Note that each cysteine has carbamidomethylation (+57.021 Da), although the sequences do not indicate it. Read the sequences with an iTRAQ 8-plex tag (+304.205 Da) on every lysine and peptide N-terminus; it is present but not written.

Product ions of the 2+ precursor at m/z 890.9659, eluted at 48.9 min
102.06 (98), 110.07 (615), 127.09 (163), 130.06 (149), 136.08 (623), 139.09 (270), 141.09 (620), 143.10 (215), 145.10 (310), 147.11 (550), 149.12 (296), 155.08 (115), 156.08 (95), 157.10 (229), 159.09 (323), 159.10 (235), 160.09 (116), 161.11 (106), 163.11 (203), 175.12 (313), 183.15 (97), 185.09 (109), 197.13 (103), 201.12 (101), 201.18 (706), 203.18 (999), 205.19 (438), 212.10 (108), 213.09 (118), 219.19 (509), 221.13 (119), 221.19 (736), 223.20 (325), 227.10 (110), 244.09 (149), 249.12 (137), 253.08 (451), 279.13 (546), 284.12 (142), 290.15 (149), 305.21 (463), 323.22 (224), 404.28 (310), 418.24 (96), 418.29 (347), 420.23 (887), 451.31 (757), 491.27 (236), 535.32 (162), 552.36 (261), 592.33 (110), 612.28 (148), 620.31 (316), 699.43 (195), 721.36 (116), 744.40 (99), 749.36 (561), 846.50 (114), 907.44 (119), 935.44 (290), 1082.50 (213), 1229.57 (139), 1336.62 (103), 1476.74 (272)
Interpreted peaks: immonium E (102.06); immonium W (159.09); b1 (420.23); y1 (451.31); b2 (491.27); y2 (552.36); a3 (592.33); b3 (620.31); y3 (699.43); a4 (721.36); b4 (749.36); y4 (846.50); a5 (907.44); b5 (935.44); b6 (1082.50); b7 (1229.57)
ID: DAEEWFFTK [0.99]
Modifications: only the fixed ones
Chemical formula: C70[13C]14H121N17[15N]2O23
Theoretical neutral mass: 1779.9293 Da
Precursor mass error: -6.8 ppm
Intensity explained: 26%
Protein match: Keratin, type I cytoskeletal 14 (KRT14, P02533)
Organism: Homo sapiens
Measured neutral mass: 1779.917 Da
Residues the ladder does not order: none

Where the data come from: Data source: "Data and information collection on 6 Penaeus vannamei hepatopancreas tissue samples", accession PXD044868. The origin of the sample is Penaeus vannamei. Recorded for this sample: material: hepatopancreas; treatment: white spot syndrome virus infection; time: 12 h post infection. Proteins were proteolysed with trypsin. The instrument in this experiment was Q Exactive HF.